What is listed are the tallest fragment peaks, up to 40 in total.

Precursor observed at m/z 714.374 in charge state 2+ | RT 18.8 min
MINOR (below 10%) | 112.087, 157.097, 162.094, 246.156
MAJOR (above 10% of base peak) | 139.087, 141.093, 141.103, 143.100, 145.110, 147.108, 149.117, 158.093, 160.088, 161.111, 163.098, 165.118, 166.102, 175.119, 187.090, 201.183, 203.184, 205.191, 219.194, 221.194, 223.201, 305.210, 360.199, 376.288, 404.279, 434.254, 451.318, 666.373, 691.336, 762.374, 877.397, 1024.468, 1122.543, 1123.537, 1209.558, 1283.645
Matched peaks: 112.087 = immonium R-NH3 | 158.093 = y1-NH3 | 175.119 = y1 | 246.156 = y2 | 305.210 = whole tag | 360.199 = y3 | 376.288 = a1 | 404.279 = b1 | 666.373 = b3 | 691.336 = y6 | 762.374 = y7 | 877.397 = y8 | 1024.468 = y9
Candidate: (itraq8)-VFDATTENAR
Probability: 99%
Elemental formula: C54[13C]7H98N17[15N]O21; Monoisotopic mass: 1426.7359 Da; Share of listed intensity explained: 38%; Bond coverage: 7 of 9; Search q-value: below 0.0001; Precursor neutral mass: 1426.733 Da

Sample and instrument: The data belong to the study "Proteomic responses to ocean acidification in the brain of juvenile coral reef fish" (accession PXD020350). The biological material was derived from Acanthochromis polyacanthus. Sample conditions: material: whole brain; time: juvenile, 5 weeks old; extract: protein, tryptic peptides, SCX fractionated; mixed channels: control and elevated CO2 (short-term, long-term, inter-generational) for sensitive and tolerant parental phenotypes. The digest was prepared with trypsin. Instrument of acquisition: Q Exactive HF.